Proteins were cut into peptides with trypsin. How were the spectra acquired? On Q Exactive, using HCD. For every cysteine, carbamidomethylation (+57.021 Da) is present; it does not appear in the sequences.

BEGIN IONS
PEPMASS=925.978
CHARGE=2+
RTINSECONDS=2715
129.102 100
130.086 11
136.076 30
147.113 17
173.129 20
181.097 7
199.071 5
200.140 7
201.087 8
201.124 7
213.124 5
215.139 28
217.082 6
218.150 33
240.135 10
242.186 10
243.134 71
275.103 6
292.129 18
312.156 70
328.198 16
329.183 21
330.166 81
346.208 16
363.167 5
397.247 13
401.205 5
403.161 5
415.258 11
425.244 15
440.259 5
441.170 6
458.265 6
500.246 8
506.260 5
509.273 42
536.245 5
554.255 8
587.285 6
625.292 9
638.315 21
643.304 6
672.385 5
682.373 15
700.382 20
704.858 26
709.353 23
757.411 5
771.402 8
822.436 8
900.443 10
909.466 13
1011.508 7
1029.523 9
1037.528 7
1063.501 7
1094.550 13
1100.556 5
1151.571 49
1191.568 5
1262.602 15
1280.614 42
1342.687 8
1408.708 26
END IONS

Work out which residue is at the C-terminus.
K = lysine.

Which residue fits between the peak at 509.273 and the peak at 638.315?
Gap 129.042: glutamate (E), residue mass 129.043.

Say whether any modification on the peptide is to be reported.
The answer is no.

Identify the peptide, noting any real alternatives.
LESIKEGGGASLAEYQAK
Confidence: almost certain, 99%
Other contenders: none

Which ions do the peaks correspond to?
129.102 y1-H2O; 330.166 b3; 243.134 b2; 312.156 b3-H2O; 1151.571 y12; 509.273 y4; 1280.614 y13; 218.150 y2; 136.076 Imm-Y; 215.139 a2; 1408.708 y14; 704.858 y14++; 709.353 y6; 638.315 y5; 329.183 y3-NH3; 700.382 b6; 292.129 internal YQ; 147.113 y1; 346.208 y3; 328.198 y3-H2O; 425.244 b4-H2O; 682.373 b6-H2O; 1262.602 y13-H2O; 1094.550 y11; 909.466 y8; 130.086 y1-NH3; 242.186 internal IK; 1029.523 b11; 201.087 internal AE; 1342.687 b14; 822.436 y7; 1011.508 b11-H2O; 201.124 y2-NH3; 200.140 y2-H2O; 1037.528 y10; 458.265 internal ESIK; 217.082 internal ES; 506.260 b11-H2O++; 199.071 internal ES-H2O; 757.411 b7; 401.205 internal SLAE; 363.167 internal YQA